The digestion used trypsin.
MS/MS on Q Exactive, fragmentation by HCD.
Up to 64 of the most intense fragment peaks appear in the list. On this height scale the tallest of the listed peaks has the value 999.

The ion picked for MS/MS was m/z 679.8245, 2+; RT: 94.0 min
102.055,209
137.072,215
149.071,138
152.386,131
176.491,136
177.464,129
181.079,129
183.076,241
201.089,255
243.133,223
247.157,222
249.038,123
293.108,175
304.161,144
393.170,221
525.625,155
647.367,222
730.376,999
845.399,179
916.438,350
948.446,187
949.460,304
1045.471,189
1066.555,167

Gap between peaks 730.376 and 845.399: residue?
Gap of 115.023 observed, consistent with residue mass 115.027 for aspartate (D).

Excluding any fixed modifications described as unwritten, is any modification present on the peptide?
No modification to report.

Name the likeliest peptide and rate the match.
EALEADPSLEER [very strong]

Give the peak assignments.
- y(6), 730.38
- y(8), 916.44
- b(2), 201.09
- b(2)-H2O, 183.08
- internal LE, 243.13
- a(1), 102.06
- y(9), 1045.47
- y(7), 845.40
- y(2), 304.16